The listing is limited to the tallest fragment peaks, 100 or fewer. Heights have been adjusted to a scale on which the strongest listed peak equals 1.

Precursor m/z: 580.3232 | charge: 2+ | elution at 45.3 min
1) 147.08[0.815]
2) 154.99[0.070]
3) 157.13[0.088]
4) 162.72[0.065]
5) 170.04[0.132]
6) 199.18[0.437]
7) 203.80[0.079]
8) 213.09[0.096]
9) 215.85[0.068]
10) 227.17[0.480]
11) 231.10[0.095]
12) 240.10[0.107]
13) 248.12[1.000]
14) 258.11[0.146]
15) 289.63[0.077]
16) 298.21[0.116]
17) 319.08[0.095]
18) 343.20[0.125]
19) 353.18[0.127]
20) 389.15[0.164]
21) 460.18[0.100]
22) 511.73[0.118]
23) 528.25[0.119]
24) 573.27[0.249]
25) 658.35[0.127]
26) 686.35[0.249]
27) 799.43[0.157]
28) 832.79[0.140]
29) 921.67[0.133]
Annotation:
  147.08 y1 +Q
  248.12 y2 +T
  227.17 b2 +LL
  298.21 b3 +A
  686.35 b6 +MEQ
  799.43 b7 +L
  231.10 y2-NH3
  343.20 y3-H2O
  199.18 a2
  658.35 a6
  240.10 int EQ-H2O
  258.11 int EQ
  389.15 int MEQ
  460.18 int AMEQ
Interpretation: LLAMEQLLTQ, probability 99%
Modifications: none
Elemental formula: C51H90N12O16S
Monoisotopic mass: 1158.6318 Da
Precursor error: +0.0 ppm
Explained intensity: 71%
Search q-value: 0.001
From protein: Alpha,alpha-trehalose-phosphate synthase [UDP-forming] 5 (TPS5, O23617)
Protein positions: 353-362
Organism: Arabidopsis thaliana

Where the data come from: Origin (species): Arabidopsis thaliana. The proteins had been digested by trypsin.